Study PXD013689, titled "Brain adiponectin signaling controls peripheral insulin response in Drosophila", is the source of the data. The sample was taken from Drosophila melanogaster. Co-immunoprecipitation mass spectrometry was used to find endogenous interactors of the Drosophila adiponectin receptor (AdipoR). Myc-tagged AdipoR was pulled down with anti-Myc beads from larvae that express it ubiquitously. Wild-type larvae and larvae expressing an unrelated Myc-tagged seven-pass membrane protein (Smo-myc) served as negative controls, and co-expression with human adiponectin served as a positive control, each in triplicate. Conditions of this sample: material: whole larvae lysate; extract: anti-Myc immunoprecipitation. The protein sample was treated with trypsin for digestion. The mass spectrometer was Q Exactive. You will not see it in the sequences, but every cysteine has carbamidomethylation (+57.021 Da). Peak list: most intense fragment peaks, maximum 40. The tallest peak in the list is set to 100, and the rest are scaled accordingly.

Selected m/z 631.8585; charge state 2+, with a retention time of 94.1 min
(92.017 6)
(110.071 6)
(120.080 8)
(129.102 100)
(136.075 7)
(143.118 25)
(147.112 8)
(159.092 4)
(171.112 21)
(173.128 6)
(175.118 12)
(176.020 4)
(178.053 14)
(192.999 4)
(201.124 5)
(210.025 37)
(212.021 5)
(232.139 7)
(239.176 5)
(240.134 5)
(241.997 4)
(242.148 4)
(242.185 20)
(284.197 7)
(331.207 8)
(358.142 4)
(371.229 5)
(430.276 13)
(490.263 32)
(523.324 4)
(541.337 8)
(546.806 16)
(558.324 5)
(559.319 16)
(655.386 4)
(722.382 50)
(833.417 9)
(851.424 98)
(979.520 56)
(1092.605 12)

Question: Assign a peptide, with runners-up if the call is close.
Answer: GLLKEYEVVGR
How sure: high

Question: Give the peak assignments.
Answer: y1 at 175.118; y2 at 232.139; y3 at 331.207; y4 at 430.276; y5 at 559.319; y6 at 722.382; y7 at 851.424; y8 at 979.520; y8++ at 490.263; y9 at 1092.605; y9++ at 546.806; b2 at 171.112; b3 at 284.197; b5 at 541.337; y7-H2O at 833.417; b5-H2O at 523.324; a2 at 143.118; internal LK at 242.185; internal LKE at 371.229; imm. Y at 136.075

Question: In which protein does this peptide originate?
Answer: Large ribosomal subunit protein eL20 (RpL18A, P41093), residues 5 to 15.

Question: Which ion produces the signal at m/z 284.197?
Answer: That's b3 at m/z 284.197, in other words the first 3 residues (GLL), charge 1+.

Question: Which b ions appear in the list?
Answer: b2, b3 and b5.